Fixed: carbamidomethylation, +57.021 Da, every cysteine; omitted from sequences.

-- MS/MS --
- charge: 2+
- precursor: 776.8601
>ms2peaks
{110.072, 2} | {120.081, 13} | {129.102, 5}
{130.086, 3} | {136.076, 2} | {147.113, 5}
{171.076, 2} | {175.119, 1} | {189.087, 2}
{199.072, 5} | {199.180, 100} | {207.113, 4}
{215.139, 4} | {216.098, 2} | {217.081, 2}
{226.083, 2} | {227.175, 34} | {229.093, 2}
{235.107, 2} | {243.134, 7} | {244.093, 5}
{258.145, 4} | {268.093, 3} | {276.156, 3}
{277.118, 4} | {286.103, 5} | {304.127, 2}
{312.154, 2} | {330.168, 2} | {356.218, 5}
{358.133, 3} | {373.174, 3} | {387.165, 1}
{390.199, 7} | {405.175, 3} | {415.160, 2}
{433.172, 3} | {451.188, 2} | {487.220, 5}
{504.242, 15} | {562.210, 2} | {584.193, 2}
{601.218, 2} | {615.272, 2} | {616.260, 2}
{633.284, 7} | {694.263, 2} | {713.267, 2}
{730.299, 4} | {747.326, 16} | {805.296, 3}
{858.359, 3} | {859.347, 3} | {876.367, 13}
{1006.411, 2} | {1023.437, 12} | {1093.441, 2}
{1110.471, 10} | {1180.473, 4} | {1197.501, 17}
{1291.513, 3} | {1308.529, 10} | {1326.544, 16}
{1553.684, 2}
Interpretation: LIESSFENENNEK
Assignment confidence: near certain
Modifications: none; Elemental formula: C65H101N17O27; Matched intensity: 89%; Measured neutral mass: 1551.706 Da; Order not fixed by the main ion series: none
Marked peaks:
199.18: a2
227.18: b2
1197.50: y10
747.33: y6
1326.54: y11
504.24: y4
876.37: y7
120.08: imm F
1023.44: y8
1110.47: y9
1308.53: y11-H2O
390.20: y3
633.28: y5
243.13: IE internal
147.11: y1
356.22: b3
199.07: ES-H2O internal
129.10: y1-H2O
487.22: y4-NH3
244.09: EN internal
258.15: y2-H2O
215.14: IE-CO internal
207.11: SF-CO internal
1180.47: y10-NH3
277.12: FE internal
730.30: y6-NH3
358.13: NEN internal
373.17: y3-NH3
858.36: y7-H2O
859.35: y7-NH3
130.09: y1-NH3
276.16: y2
217.08: ES internal
615.27: y5-H2O
1093.44: y9-NH3
235.11: SF internal
226.08: EN-H2O internal
312.15: IES-H2O internal
1006.41: y8-NH3
216.10: EN-CO internal
229.09: NN internal
616.26: y5-NH3
330.17: IES internal
189.09: ES-CO internal

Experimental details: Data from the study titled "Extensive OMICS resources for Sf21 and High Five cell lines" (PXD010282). Organisms in this study: Spodoptera frugiperda and Trichoplusia ni. Sample details: strain: Sf21; material: cells; extract: tryptic peptides, high pH reversed-phase prefractionated; method: MaxQuant Andromeda peak list, HCD FTMS. Peptides were produced with trypsin as the protease. Charge deconvolution was applied to those fragments whose charge was readable.